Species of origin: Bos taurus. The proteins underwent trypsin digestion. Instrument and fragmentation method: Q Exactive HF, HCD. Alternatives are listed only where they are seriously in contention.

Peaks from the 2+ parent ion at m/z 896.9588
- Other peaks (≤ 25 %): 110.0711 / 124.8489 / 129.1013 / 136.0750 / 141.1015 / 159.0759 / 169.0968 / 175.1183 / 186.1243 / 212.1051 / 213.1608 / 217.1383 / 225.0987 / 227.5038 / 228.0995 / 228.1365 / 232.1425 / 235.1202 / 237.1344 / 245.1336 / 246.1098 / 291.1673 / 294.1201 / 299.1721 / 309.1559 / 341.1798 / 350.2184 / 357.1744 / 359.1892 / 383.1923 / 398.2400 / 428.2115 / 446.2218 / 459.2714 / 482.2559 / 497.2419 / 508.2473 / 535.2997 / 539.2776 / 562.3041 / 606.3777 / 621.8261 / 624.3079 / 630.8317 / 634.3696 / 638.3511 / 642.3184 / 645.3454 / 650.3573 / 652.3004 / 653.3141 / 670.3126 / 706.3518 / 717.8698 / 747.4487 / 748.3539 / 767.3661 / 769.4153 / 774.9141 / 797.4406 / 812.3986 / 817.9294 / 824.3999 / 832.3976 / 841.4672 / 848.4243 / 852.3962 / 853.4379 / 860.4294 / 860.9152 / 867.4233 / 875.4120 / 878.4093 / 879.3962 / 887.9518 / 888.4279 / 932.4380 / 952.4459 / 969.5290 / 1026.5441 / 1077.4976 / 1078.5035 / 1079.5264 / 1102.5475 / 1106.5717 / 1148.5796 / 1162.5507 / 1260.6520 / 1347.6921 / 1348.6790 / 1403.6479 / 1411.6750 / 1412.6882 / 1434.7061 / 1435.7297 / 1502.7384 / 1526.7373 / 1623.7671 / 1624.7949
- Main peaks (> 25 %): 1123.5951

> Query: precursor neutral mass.
With 1.00728 as the proton mass, (m/z − 1.00728) × 2 = 1791.903 Da.

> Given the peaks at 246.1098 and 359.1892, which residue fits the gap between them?
The interval measures 113.0794 and matches leucine or isoleucine (L/I), residue mass 113.0841.

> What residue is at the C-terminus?
Arginine, symbol R.

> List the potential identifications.
SASLSSHPGAGPVWNLGR
Confidence in the match: 0.99

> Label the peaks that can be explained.
imm. H 110.0711; b2 159.0759; y1 175.1183; SH internal 225.0987; b3-18 228.0995; y2 232.1425; HP internal 235.1202; b3 246.1098; b4-18 341.1798; b4 359.1892; b5-18 428.2115; b5 446.2218; y4 459.2714; y11^2 562.3041; y12^2 630.8317; a7 642.3184; y5 645.3454; b7-18 652.3004; b7 670.3126; y14^2 717.8698; b8 767.3661; y16^2 817.9294; b9 824.3999; y7 841.4672; y17^2 853.4379; prec-18^2 887.9518; prec-17^2 888.4279; b11 952.4459; y9 969.5290; y10 1026.5441; y11-17 1106.5717; y11 1123.5951; b13 1148.5796; y12 1260.6520; y13 1347.6921; y14 1434.7061